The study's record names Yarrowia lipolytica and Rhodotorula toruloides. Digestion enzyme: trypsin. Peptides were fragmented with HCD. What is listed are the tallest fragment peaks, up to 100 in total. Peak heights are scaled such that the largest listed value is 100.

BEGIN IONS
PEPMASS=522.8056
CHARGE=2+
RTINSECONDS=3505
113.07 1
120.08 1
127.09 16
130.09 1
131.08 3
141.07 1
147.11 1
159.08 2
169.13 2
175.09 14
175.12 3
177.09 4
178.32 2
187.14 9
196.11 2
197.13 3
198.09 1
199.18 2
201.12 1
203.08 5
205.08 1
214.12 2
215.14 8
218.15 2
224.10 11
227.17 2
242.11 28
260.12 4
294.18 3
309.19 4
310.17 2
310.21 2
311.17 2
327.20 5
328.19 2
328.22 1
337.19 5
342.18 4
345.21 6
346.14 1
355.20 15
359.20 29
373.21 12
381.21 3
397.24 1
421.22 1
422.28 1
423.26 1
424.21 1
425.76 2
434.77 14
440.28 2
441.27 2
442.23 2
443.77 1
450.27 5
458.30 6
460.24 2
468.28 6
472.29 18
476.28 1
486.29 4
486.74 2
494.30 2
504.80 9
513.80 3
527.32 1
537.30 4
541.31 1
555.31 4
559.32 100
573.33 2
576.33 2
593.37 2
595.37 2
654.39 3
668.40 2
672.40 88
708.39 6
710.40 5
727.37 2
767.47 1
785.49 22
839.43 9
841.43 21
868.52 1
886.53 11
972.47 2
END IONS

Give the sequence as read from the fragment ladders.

A precursor at m/z 522.8056 with charge 2+ means a neutral mass of 1043.597 Da.

Here is the y series, read from the C-terminus and starting from water plus a proton (19.018):
y1 175.12: +156.10 = R
y3 359.20: +184.08 = a gap that may be P + S (this step gives no order)
y4 472.29: +113.09 = L/I
y5 559.32: +87.03 = S
y6 672.40: +113.08 = L/I
y7 785.49: +113.09 = L/I
y8 886.53: +101.04 = T
Last y ion to MH+: 158.07 = a gap that may be A + S, or G + T (this step gives no order)

Starting from a proton (1.007), the b series reads from the N-terminus:
b2 159.08: +158.07 = a gap that may be A + S, or G + T (this step gives no order)
b3 260.12: +101.04 = T
b4 373.21: +113.09 = L/I
b5 486.29: +113.08 = L/I
b6 573.33: +87.04 = S

Result: (158.07 Da)TLLSL(184.08 Da)R, incomplete where a mass is shown. Each L may be isoleucine.

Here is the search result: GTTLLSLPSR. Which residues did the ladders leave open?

158.07 = GT (calculated 158.069)
184.08 = PS (calculated 184.085)
Its calculated mass is 1043.598 Da, and the precursor gives 1043.597.

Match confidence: 99%
Peaks accounted for:
- y1, 175.12
- y3, 359.20
- y4, 472.29
- y5, 559.32
- y6, 672.40
- y7, 785.49
- y8, 886.53
- y8^2+, 443.77
- y9^2+, 494.30
- b2, 159.08
- b3, 260.12
- b4, 373.21
- b5, 486.29
- b6, 573.33
- y3-NH3, 342.18
- y5-H2O, 541.31
- y6-H2O, 654.39
- y7-H2O, 767.47
- y8-H2O, 868.52
- y8-H2O^2+, 434.77
- b2-H2O, 141.07
- b3-H2O, 242.11
- b4-H2O, 355.20
- b5-H2O, 468.28
- b6-H2O, 555.31
- b7-H2O, 668.40
- a2, 131.08
- a4, 345.21
- a5, 458.30
- precursor-H2O^2+, 513.80
- int(TL-CO), 187.14
- int(TL-H2O), 197.13
- int(LL-CO), 199.18
- int(LS), 201.12
- int(TL), 215.14
- int(LL), 227.17
- int(TLL-H2O), 310.21
- int(TLL), 328.22
Likely also present: AMMDVLYAK [z=2] - y1 147.11, b2 203.08, y2 218.15, y3 381.21, y5 593.37, y6 708.39, y7 839.43